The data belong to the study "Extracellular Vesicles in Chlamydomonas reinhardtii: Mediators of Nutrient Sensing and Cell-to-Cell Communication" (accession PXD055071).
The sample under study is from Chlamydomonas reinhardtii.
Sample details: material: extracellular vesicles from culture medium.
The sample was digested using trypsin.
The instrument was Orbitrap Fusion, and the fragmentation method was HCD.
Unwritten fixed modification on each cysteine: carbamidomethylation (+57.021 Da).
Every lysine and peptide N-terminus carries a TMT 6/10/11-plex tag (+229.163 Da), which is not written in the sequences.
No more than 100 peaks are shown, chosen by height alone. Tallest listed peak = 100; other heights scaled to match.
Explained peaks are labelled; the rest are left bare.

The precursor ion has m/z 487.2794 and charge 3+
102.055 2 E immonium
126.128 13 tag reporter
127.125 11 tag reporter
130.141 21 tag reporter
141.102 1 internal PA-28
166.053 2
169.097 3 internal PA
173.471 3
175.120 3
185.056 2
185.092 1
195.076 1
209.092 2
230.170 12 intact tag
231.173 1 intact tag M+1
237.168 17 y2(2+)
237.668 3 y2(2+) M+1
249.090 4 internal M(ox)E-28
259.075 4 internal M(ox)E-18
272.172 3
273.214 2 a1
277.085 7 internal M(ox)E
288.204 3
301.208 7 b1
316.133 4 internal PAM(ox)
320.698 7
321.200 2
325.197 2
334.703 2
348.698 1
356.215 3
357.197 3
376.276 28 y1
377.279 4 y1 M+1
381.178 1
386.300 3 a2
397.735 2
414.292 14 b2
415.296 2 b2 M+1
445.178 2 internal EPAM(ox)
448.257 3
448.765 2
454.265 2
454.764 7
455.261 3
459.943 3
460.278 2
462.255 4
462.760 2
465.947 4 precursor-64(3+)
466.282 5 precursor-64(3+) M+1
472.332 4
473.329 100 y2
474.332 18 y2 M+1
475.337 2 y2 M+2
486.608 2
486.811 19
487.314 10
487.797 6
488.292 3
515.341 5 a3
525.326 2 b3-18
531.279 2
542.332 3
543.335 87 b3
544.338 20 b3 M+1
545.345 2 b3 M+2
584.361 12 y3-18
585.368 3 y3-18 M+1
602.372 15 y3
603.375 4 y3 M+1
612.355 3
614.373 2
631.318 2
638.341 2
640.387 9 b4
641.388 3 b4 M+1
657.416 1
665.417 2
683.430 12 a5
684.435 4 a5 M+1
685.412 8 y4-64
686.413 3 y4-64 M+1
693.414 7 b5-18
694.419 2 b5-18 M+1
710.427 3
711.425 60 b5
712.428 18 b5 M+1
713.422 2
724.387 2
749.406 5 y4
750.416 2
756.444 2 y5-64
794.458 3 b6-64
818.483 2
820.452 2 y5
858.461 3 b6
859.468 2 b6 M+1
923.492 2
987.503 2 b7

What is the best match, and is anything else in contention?
AIEPAM(ox)EPK
Confidence: 99%
Alternative assignments: none in contention